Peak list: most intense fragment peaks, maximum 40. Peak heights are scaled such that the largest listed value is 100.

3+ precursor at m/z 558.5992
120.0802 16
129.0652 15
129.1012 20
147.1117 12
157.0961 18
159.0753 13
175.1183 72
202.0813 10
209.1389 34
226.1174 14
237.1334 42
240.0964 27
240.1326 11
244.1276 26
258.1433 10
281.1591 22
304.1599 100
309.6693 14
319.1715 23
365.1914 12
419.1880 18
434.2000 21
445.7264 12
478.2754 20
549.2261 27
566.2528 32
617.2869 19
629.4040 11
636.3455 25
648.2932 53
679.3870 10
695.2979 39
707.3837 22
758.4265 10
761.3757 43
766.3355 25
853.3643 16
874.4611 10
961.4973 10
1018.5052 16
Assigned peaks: 175.12 y1, 304.16 y2, 419.19 y3, 566.25 y4, 695.30 y5, 766.34 y6, 853.36 y7, 237.13 b2, 365.19 b4, 478.28 b5, 636.35 b7, 707.38 b8, 549.23 y4-NH3, 281.16 b6-H2O(2+), 309.67 b7-H2O(2+), 445.73 b10-H2O(2+), 209.14 a2, 679.39 a8, 129.07 int(AG), 159.08 int(TG), 202.08 int(NS), 120.08 imm(F)
Likeliest peptide: HVAGLTGANSAEFDER (99%)
Mods: none
Chemical formula: C70H108N22O26
Calculated monoisotopic mass: 1672.7805 Da
Precursor error: -2.8 ppm
Explained intensity: 63%
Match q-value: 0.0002
Neutral mass: 1672.776 Da
Order taken from the database: H1-V2, A3-G4, T6-G7

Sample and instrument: The sample comes from Nitrospira moscoviensis. Conditions of this sample: run type: fraction series; strain: M-1; genome: NZ_CP011801.1; material: cells; medium: NOB mineral salts medium with nitrite; setting: membrane bioreactor, steady state; extract: soluble protein fraction, high pH reversed-phase fractionated; fraction: high pH fraction 2. Enzymatic digestion was performed using trypsin. Acquisition was done on Q Exactive.